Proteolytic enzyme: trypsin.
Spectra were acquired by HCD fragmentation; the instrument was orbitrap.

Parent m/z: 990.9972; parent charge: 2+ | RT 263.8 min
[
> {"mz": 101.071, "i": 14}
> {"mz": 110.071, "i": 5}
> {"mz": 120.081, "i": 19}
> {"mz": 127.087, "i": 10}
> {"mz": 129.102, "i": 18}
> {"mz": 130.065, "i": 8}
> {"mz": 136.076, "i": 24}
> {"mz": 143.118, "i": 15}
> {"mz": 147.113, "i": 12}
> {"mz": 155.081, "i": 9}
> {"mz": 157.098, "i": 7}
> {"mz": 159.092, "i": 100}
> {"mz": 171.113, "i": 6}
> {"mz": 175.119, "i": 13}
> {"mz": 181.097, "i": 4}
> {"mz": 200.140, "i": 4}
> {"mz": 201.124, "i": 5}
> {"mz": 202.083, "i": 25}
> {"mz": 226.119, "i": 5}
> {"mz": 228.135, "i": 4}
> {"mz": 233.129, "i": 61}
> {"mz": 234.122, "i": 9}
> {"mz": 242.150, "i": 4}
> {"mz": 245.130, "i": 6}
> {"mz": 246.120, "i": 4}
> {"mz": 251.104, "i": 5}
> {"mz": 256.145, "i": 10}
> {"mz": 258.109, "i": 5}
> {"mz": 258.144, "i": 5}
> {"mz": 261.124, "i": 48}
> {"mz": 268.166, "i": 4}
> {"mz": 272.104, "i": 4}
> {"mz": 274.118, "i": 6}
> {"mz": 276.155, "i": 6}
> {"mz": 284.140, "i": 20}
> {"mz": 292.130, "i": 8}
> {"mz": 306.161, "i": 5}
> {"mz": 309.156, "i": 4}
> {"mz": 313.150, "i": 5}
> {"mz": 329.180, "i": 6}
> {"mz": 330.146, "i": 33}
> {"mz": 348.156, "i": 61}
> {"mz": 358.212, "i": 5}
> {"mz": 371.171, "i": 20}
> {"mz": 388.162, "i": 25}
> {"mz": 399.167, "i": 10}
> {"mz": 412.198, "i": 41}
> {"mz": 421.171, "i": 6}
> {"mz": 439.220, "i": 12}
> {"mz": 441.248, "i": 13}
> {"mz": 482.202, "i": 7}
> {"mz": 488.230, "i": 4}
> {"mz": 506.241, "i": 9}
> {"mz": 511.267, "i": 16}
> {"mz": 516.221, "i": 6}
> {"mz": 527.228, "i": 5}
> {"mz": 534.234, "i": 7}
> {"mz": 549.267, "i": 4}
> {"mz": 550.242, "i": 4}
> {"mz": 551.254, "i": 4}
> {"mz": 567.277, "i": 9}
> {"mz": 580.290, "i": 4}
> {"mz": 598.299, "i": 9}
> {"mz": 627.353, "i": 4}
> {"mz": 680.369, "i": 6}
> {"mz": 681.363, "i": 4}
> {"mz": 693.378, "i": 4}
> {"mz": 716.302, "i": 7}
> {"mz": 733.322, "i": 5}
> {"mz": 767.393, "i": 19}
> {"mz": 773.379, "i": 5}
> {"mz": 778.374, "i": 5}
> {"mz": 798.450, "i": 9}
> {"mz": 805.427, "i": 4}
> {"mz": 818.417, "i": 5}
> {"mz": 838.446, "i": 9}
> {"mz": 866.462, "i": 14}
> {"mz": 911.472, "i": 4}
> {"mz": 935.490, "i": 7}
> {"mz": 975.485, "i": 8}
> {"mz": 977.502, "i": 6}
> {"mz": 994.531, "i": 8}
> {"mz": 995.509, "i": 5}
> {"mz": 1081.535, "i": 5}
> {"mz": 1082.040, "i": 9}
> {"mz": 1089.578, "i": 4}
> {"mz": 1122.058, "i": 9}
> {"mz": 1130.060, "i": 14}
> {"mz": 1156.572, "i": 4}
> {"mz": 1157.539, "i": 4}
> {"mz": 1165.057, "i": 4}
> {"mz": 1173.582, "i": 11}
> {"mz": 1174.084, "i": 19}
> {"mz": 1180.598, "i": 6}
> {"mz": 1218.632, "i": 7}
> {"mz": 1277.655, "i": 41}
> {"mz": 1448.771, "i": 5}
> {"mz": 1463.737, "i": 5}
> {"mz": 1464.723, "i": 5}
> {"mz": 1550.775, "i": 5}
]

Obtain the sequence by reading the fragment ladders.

The precursor has m/z 990.9972 and charge 2+, which gives a neutral mass of 1979.980 Da.

y ions, from the C-terminus, starting at water plus a proton (19.018):
y1 147.113: +128.095 = K
y2 276.155: +129.042 = E
y3 439.220: +163.065 = Y
y4 567.277: +128.057 = Q
y5 680.369: +113.092 = L/I
y6 767.393: +87.024 = S
y7 866.462: +99.069 = V
y8 994.531: +128.069 = Q
y9 1180.598: +186.067 = W
y10 1277.655: +97.057 = P
y11 1463.737: +186.082 = W
y12 1550.775: +87.038 = S
From the last y ion up to MH+: 430.21 = a gap that this step does not resolve

b series | from N-terminus | start H+ (1.007):
b2 171.113: +170.106 = possibly A + V, or G + L/I
b3 268.166: +97.053 = P

The complement of y 1550.775 lies 163.05 from b 268.166: Y

Combined: [gap 170.106]PYSWPWQVSLQYEK. These steps give only the mass of each gap. I and L are not distinguished.

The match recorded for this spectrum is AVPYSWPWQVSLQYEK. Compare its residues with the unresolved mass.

- AV: calculated 170.106, observed 170.106
Calculated mass 1979.978 Da; observed 1979.980 Da.

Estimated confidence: 0.99
Interpreted peaks: y1+ 147.11; y2+ 276.16; y3+ 439.22; y4+ 567.28; y5+ 680.37; y6+ 767.39; y7+ 866.46; y8+ 994.53; y9+ 1180.60; y10+ 1277.66; y11+ 1463.74; y12+ 1550.78; b2+ 171.11; b3+ 268.17; y1-H2O+ 129.10; y2-H2O+ 258.14; y4-H2O+ 549.27; y8-NH3+ 977.50; a2+ 143.12; int. SLQ 329.18; int. PYS-H2O 330.15; int. PYS 348.16; int. SWP 371.17; int. PWQ 412.20; int. QYE 421.17; int. PWQV 511.27; int. PYSW 534.23; int. PWQVS 598.30; imm Q 101.07; imm Y 136.08; imm W 159.09